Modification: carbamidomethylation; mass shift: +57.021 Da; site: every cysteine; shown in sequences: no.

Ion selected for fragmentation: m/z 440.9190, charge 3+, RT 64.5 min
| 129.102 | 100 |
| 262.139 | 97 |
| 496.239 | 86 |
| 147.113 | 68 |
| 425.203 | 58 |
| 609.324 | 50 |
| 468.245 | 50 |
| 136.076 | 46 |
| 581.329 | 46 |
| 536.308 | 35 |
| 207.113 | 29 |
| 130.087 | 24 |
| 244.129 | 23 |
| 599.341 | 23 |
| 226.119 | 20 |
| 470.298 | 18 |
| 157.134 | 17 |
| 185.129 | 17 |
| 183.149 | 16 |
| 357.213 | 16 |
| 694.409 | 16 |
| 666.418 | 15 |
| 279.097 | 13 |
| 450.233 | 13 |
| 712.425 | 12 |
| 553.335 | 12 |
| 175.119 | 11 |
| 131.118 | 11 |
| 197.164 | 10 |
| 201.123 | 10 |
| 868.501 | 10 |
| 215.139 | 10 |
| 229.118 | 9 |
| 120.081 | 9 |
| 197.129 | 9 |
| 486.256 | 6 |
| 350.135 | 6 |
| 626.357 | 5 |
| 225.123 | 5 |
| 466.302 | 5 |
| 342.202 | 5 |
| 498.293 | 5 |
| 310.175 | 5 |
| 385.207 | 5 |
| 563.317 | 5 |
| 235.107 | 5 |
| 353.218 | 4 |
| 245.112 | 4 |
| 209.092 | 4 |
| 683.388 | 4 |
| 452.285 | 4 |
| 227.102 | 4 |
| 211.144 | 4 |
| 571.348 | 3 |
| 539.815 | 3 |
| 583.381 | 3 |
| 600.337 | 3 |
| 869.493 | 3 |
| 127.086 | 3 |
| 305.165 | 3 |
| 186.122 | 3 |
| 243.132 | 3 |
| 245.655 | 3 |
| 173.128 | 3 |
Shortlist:
1) EIKDLLLAYDK - near certain, 99%
PTMs: none
Formula: C61H101N13O19
Calculated mass: 1319.7337 Da
Share of listed intensity explained: 78%
Bond coverage: 8 of 10
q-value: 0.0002
Source protein: Small ribosomal subunit protein uS9 (DPMN_006283, A0A9D4MRP1)
Taxon: Dreissena polymorpha
Measured neutral mass: 1319.735 Da
Assigned peaks:
129.102  y1-H2O+
262.139  y2+
496.239  y4+
147.113  y1+
425.203  y3+
609.324  y5+
468.245  b4-H2O+
136.076  imm. Y
581.329  b5-H2O+
207.113  int AY-CO
130.087  y1-NH3+
244.129  y2-H2O+
599.341  b5+
470.298  int IKDL
157.134  int LA-CO
185.129  int LA
357.213  int IKD
694.409  b6-H2O+
279.097  int YD
712.425  b6+
201.123  int DL-CO
215.139  a2+
229.118  int DL
486.256  b4+
350.135  int AYD
225.123  b2-H2O+
342.202  int DLL
235.107  int AY
353.218  b3-H2O+
245.112  y2-NH3+
571.348  a5+
539.815  y9++
305.165  y5++
243.132  b2+

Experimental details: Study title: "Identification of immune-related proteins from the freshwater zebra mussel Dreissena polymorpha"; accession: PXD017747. The sample was taken from Dreissena polymorpha. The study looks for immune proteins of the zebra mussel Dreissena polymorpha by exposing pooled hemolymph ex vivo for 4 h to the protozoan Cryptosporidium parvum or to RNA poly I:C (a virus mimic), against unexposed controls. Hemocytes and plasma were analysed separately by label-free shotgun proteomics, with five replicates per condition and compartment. Digestion enzyme: trypsin. Measured on Q Exactive HF.